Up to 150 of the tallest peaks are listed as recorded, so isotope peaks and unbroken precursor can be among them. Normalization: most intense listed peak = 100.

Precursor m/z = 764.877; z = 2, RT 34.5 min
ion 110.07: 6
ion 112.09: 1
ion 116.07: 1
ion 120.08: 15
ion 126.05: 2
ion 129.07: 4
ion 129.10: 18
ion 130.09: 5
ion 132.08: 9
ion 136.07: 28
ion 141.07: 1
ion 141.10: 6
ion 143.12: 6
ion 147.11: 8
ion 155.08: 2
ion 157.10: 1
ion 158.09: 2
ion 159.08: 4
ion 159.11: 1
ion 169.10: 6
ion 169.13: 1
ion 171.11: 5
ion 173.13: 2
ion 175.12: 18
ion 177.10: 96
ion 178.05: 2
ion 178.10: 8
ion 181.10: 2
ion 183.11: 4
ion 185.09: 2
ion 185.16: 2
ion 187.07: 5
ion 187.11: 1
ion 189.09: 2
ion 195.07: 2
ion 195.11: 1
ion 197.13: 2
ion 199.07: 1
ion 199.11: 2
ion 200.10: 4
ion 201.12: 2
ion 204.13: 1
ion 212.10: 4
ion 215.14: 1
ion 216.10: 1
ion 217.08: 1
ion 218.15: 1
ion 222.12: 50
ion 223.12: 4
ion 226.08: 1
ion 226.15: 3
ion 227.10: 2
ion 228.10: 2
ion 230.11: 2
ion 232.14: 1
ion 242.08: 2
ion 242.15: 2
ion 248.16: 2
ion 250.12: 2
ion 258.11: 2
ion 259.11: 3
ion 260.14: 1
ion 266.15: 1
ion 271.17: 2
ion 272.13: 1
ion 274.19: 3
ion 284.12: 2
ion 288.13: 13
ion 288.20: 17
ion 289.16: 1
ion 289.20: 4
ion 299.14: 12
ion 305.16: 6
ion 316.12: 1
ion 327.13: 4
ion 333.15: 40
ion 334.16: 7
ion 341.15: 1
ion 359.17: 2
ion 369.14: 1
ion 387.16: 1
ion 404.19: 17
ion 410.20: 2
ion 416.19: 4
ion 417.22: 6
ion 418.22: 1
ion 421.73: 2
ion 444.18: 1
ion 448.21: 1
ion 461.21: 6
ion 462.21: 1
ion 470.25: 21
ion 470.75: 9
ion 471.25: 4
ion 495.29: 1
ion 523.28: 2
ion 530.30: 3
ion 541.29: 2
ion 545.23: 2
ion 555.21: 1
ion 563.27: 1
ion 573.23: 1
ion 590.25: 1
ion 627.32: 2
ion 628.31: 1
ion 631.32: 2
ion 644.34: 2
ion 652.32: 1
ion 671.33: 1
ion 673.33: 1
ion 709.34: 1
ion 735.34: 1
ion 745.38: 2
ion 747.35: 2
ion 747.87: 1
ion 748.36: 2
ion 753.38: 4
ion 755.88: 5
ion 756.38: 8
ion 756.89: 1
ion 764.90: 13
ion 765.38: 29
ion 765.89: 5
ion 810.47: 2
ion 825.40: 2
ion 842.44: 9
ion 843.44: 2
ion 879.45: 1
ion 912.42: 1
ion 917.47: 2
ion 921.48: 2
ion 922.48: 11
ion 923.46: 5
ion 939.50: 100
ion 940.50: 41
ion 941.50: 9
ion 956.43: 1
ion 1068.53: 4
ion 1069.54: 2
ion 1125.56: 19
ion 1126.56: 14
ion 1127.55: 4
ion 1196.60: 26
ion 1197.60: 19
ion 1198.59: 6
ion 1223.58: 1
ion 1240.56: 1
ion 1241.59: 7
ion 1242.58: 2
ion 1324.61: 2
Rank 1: [Carbamidomethyl]-FQAGEPPTNLGANR (0.75)
Annotated peaks:
  112.09 R-NH3 immonium
  120.08 F immonium
  129.07 int. AG
  143.12 int. LG-CO
  158.09 y1-NH3
  159.08 int. GE-CO
  171.11 int. LG
  175.12 y1
  177.10 a1
  178.10 a1 isotope
  181.10 int. PT-H2O
  187.07 int. GE
  195.11 int. PP
  199.11 int. PT
  200.10 int. QA
  216.10 int. TN
  227.10 int. EP
  242.15 int. LGA
  258.11 int. AGE
  272.13 y2-NH3
  284.12 int. GEP
  289.16 y2
  305.16 a2
  316.12 b2-NH3
  333.15 b2
  334.16 b2 isotope
  387.16 b3-NH3
  404.19 b3
  410.20 int. PPTN
  417.22 y4
  418.22 y4 isotope
  421.73 y8(2+)
  444.18 b4-NH3
  461.21 b4
  462.21 b4 isotope
  470.25 y9(2+)
  470.75 y9(2+) isotope
  471.25 y9(2+) 2nd isotope
  523.28 int. PPTNL
  530.30 y5
  573.23 b5-NH3
  590.25 b5
  627.32 y6-NH3
  644.34 y6
  745.38 y7
  842.44 y8
  843.44 y8 isotope
  921.48 y9-H2O
  922.48 y9-NH3
  939.50 y9
  940.50 y9 isotope
  941.50 y9 2nd isotope
  1068.53 y10
  1069.54 y10 isotope
  1125.56 y11
  1126.56 y11 isotope
  1196.60 y12
  1197.60 y12 isotope
  1223.58 b12-NH3

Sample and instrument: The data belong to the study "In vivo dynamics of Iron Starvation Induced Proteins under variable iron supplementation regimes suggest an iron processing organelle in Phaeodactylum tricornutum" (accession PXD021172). The sample originates from Phaeodactylum tricornutum. Conditions of this sample: material: cells. Proteins were proteolysed with trypsin. Measurements were performed with Q Exactive Plus as the instrument.